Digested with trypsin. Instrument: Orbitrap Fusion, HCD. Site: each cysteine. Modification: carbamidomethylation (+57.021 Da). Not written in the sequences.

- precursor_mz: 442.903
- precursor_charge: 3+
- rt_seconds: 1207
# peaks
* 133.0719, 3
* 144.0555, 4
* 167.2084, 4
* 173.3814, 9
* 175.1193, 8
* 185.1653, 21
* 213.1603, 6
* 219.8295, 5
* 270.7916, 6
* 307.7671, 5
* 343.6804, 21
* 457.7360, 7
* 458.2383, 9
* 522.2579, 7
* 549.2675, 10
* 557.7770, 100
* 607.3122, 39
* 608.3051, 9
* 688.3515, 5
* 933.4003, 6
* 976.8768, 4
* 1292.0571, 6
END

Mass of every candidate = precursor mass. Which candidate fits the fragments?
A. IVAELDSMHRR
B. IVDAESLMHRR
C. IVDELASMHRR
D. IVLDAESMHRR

A; IVAELDSMHRR. The b and y ions that match come to 7 for A, 4 for B, 5 for C and 5 for D.

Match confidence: confident, 99%
Assigned peaks: 557.7770: y(9)++ | 607.3122: y(10)++ | 185.1653: a(2) | 343.6804: y(5)++ | 549.2675: y(9)-NH3++ | 175.1193: y(1) | 457.7360: y(7)++ | 522.2579: y(8)++ | 213.1603: b(2)